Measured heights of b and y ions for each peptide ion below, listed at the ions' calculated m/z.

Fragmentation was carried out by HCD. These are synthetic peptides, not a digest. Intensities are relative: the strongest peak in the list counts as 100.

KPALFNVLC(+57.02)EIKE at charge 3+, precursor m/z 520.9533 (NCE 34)
148.060	13% y1
226.155	4% b2
276.155	54% y2
279.176	3% b5 2+
297.192	4% b3
336.197	16% b6 2+
339.660	12% y5 2+
385.732	4% b7 2+
389.239	24% y3
396.202	10% y6 2+
410.276	28% b4
442.274	1% b8 2+
445.736	1% y7 2+
518.282	14% y4
557.345	29% b5
671.388	95% b6
678.313	100% y5
770.456	73% b7
791.397	39% y6
883.540	6% b8
890.465	4% y7
1004.508	1% y8
1043.571	1% b9
1172.613	2% b10
1285.697	1% b11

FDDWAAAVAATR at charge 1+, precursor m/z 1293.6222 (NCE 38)
175.119	57% y1
263.103	19% b2
276.167	15% y2
347.204	12% y3
378.130	72% b3
418.241	16% y4
517.309	9% y5
564.209	12% b4
588.346	10% y6
635.246	27% b5
659.383	10% y7
706.283	28% b6
730.421	8% y8
777.320	17% b7
916.500	100% y9
1031.527	41% y10
1146.554	5% y11

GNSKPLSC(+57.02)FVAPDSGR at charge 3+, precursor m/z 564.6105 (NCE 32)
172.072	5% b2
175.119	4% y1
232.140	1% y2
259.104	2% b3
266.130	39% y5 2+
299.171	1% b6 2+
301.648	7% y6 2+
319.172	40% y3
342.687	1% b7 2+
387.199	1% b4
422.703	2% b8 2+
434.199	14% y4
484.251	1% b5
496.237	3% b9 2+
531.252	100% y5
597.336	4% b6
602.289	84% y6
653.316	3% y12 2+
684.367	4% b7
701.358	34% y7
717.364	2% y13 2+
760.880	1% y14 2+
844.398	23% b8
848.426	10% y8
991.467	24% b9
1008.457	1% y9
1090.535	3% b10
1095.489	1% y10
1161.572	2% b11

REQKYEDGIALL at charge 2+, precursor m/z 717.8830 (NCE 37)
132.102	20% y1
245.186	58% y2
286.151	36% b2
414.210	67% b3
417.709	48% b6 2+
475.222	37% b7 2+
503.733	48% b8 2+
542.305	57% b4
560.275	20% b9 2+
595.794	20% b10 2+
652.336	6% b11 2+
705.368	32% b5
834.410	89% b6
949.437	95% b7
1006.459	100% b8
1119.543	47% b9
1190.580	95% b10
1303.664	6% b11

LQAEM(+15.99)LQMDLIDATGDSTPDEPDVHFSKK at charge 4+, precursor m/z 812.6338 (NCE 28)
147.113	18% y1
242.150	52% b2
275.208	7% y2
313.187	17% b3
362.240	22% y3
401.200	10% y10 3+
442.230	15% b4
479.261	11% y8 2+
509.308	14% y4
543.783	7% y9 2+
589.265	56% b5
646.367	32% y5
649.822	77% y11 2+
700.346	36% y12 2+
702.349	32% b6
743.862	25% y13 2+
745.436	25% y6
829.886	55% y15 2+
830.408	95% b7
860.462	15% y7
880.410	42% y16 2+
915.929	27% y17 2+
957.515	57% y8
961.448	14% b8
973.442	100% y18 2+
1029.984	26% y19 2+
1076.475	78% b9
1086.526	28% y20 2+
1086.558	28% y9
1144.040	7% y21 2+
1189.559	30% b10
1201.585	16% y10
1209.560	8% y22 2+
1298.638	89% y11
1302.643	15% b11

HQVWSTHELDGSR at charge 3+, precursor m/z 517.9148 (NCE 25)
175.119	5% y1
266.125	38% b2
319.172	34% y3
365.193	9% b3
407.196	49% y7 2+
434.199	23% y4
438.709	40% b7 2+
457.720	11% y8 2+
501.236	14% y9 2+
503.230	82% b8 2+
547.283	57% y5
551.273	6% b4
559.773	15% b9 2+
594.276	39% y10 2+
617.286	32% b10 2+
638.305	6% b5
643.810	100% y11 2+
645.797	4% b11 2+
676.326	67% y6
689.313	4% b12 2+
707.839	80% y12 2+
739.352	17% b6
813.385	12% y7
914.433	5% y8
1001.465	9% y9
1187.544	5% y10

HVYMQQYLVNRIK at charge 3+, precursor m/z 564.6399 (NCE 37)
147.113	51% y1
237.135	63% b2
260.197	8% y2
266.123	8% b4 2+
330.152	18% b5 2+
371.750	7% y6 2+
400.198	57% b3
416.298	9% y3
530.341	57% y4
531.238	85% b4
629.409	97% y5
659.297	54% b5
742.493	100% y6
787.356	47% b6
905.557	59% y7
950.419	10% b7
1033.615	10% y8
1161.674	7% y9

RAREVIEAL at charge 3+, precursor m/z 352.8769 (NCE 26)
132.102	16% y1
192.627	1% b3 2+
203.139	3% y2
257.148	4% b4 2+
306.682	4% b5 2+
363.224	12% b6 2+
427.746	100% b7 2+
463.264	34% b8 2+
612.358	1% b5
725.442	1% b6
854.484	2% b7

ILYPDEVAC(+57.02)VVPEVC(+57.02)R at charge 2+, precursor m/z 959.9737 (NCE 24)
175.119	6% y1
227.175	32% b2
335.150	5% y2
390.239	8% b3
434.218	7% y3
660.313	81% y5
731.361	8% b6
759.382	31% y6
765.358	100% y13 2+
830.429	7% b7
846.890	63% y14 2+
858.450	12% y7
1018.481	26% y8
1089.518	48% y9
1160.566	8% b10
1188.586	13% y10
1259.634	10% b11
1432.656	5% y12
1529.709	44% y13

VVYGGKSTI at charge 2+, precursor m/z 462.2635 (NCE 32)
132.102	6% y1
199.144	66% b2
233.150	2% y2
320.182	1% y3
362.207	1% b3
363.195	10% y7 2+
412.729	1% y8 2+
419.229	1% b4
448.277	10% y4
505.298	18% y5
562.320	60% y6
691.377	1% b7
725.383	100% y7
792.425	1% b8
824.451	8% y8

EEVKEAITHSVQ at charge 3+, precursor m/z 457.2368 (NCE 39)
147.076	100% y1
246.145	6% y2
259.092	33% b2
358.161	6% b3
470.236	9% y4
571.283	15% y5
615.298	7% b5
686.336	9% b6
799.420	5% b7
900.467	10% b8

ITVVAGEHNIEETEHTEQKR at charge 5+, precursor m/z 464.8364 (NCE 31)
175.119	25% y1
215.139	24% b2
216.140	3% y3 2+
266.812	1% y6 3+
303.214	4% y2
331.185	3% y5 2+
399.714	31% y6 2+
413.276	2% b4
431.272	8% y3
461.243	1% b9 2+
464.236	4% y7 2+
514.760	12% y8 2+
550.933	31% y13 3+
560.315	17% y4
579.281	14% y9 2+
593.947	3% y14 3+
612.954	34% y15 3+
630.634	28% b17 3+
636.633	100% y16 3+
643.802	17% y10 2+
661.363	43% y5
669.656	49% y17 3+
700.344	19% y11 2+
757.366	25% y12 2+
798.422	19% y6
825.895	11% y13 2+
890.416	2% y14 2+
918.927	11% y15 2+
927.464	6% y7
954.446	5% y16 2+
1028.512	4% y8
1157.555	2% y9
1286.597	4% y10

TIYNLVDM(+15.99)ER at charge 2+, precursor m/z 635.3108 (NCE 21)
175.119	5% y1
215.139	59% b2
304.162	4% y2
378.202	14% b3
451.197	6% y3
492.245	12% b4
528.245	80% y8 2+
566.224	39% y4
584.787	3% y9 2+
605.329	20% b5
665.292	65% y5
704.398	9% b6
778.376	24% y6
819.425	2% b7
892.419	38% y7
966.460	1% b8
1055.483	100% y8
1095.503	3% b9